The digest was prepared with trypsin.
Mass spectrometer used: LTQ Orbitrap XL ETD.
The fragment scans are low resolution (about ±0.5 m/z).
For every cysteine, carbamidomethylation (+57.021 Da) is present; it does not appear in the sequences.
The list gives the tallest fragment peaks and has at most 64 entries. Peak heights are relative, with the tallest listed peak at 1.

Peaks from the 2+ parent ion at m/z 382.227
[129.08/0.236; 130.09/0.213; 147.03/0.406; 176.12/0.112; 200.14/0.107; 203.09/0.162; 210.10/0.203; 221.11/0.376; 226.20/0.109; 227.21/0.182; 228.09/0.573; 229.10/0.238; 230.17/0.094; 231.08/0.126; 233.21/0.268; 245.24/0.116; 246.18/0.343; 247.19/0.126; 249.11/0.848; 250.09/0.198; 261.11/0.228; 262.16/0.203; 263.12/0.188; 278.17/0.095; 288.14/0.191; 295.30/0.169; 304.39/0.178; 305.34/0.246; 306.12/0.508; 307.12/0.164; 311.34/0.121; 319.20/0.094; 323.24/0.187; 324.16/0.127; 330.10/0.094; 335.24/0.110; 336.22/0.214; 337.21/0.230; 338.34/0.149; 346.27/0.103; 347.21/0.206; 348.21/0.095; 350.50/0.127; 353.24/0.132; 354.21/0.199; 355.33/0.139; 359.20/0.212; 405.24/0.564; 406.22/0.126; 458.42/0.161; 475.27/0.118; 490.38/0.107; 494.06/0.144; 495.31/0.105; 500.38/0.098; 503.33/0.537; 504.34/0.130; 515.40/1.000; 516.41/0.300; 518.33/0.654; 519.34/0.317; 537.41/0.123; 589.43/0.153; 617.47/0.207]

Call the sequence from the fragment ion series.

In neutral form, the 2+ precursor at m/z 382.227 has a mass of 762.439 Da.

Start at 19.018 (water plus a proton) and follow the y series from the C-terminus:
y1 147.03: +128.01 = K/Q
y2 246.18: +99.15 = V
y3 359.20: +113.02 = L/I
y4 458.42: +99.22 = V
y5 515.40: +56.98 = G
How far from the last y ion to MH+? 248.05 = a gap that fits F + T, or M(+15.99) + T (order open)

b ions in order from the N-terminus, measured from a proton (1.007):
b2 249.11: +248.10 = a gap that fits F + T, or M(+15.99) + T (order open)
b3 306.12: +57.01 = G
b4 405.24: +99.12 = V
b5 518.33: +113.09 = L/I
From the end of the b ladder to the whole peptide (MH+, less water): 227.11 = a gap that fits A + R, or K/Q + V, or L/I + N (order open)

Putting the steps together: (248.10 Da)GVLV(K/Q). This is not a full sequence. Leu and Ile weigh the same, so both are written L.

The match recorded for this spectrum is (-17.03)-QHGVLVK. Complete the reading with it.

248.10 Da is (-17.03)-QH, whose residues add up to 248.091.
Calculated mass 762.439 Da; observed 762.439 Da.

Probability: 99%
Fragment ions: y1-H2O at 129.08, y1 at 147.03, a2 at 221.11, y2-H2O at 228.09, b2-H2O at 231.08, y2 at 246.18, b2 at 249.11, a3 at 278.17, b3-H2O at 288.14, b3 at 306.12, y3 at 359.20, b4 at 405.24, b4 M+1 at 406.22, y4 at 458.42, y5 at 515.40, y5 M+1 at 516.41, b5 at 518.33